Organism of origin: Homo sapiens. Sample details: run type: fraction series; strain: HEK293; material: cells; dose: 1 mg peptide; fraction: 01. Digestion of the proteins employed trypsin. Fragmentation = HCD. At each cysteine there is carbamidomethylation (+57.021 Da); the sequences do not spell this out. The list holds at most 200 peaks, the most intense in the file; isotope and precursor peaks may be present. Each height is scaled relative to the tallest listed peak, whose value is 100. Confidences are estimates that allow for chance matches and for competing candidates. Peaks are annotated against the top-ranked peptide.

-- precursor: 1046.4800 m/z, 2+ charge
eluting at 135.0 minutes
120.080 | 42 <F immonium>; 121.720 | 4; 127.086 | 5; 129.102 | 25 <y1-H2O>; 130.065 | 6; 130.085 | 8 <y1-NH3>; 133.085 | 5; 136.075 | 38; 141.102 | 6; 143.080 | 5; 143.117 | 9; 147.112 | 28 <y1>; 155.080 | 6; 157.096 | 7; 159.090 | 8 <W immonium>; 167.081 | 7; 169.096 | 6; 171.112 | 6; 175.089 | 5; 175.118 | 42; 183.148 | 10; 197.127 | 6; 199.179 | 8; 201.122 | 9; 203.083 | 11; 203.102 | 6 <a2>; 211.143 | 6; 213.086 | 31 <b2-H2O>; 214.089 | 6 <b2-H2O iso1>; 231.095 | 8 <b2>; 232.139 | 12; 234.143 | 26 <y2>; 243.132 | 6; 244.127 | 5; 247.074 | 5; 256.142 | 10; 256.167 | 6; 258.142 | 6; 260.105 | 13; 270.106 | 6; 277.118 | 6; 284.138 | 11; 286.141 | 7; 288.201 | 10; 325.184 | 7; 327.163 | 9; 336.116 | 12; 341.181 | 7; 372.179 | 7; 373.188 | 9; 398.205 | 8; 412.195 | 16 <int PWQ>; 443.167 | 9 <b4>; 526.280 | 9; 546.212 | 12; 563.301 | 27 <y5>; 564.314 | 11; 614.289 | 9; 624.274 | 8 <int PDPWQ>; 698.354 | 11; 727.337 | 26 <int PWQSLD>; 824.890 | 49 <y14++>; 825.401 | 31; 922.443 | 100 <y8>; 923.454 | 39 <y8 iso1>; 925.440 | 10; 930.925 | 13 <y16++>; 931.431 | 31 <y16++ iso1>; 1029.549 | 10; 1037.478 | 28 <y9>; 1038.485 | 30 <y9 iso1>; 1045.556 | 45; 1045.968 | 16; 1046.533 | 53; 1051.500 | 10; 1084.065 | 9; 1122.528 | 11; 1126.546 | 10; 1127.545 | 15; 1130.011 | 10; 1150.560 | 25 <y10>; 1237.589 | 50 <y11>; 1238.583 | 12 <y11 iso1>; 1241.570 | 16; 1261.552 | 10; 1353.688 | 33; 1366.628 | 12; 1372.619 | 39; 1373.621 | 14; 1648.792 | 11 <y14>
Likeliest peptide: ETPDPWQSLDPFDSLESK isolated at M+1
How sure: 90%
Modified residues: none
Elemental formula: C93H135N21O34
Cleavages seen: 9 of 17
Organism: Homo sapiens
Neutral mass: 2090.945 Da (M+1 peak)